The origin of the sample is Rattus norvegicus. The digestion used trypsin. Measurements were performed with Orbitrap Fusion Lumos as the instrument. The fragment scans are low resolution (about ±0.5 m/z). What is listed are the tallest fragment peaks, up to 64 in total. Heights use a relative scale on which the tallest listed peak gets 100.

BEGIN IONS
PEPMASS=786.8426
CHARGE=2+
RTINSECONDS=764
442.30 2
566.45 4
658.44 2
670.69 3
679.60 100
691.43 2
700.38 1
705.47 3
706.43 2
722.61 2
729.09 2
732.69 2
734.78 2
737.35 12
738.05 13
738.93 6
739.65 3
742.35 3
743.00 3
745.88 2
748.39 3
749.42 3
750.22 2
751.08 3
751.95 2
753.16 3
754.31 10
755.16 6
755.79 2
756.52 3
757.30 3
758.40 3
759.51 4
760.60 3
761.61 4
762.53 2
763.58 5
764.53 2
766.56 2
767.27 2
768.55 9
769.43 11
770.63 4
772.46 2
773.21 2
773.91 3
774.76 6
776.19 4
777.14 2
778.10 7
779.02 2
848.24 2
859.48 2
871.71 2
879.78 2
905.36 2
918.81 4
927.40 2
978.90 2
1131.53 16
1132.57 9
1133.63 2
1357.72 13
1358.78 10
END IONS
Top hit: SQPEPEAENEDRTA
Conf.: confident, 99%
Modified residues: none
Theoretical neutral mass: 1571.6700 Da
Precursor error: +0.4 ppm
Intensity explained: 44%
Source protein: Ribonuclease P protein subunit p25 (Rpp25, Q5PPN2)
Precursor neutral mass: 1571.671 Da
Order not shown by the fragments: S1-Q2, P3-E4, P5-E8, N9-A14
Ions assigned: 679.60 = y12^2+, 1131.53 = y10, 1357.72 = y12, 1358.78 = y12 isotope, 1132.57 = y10 isotope, 566.45 = y10^2+, 705.47 = y6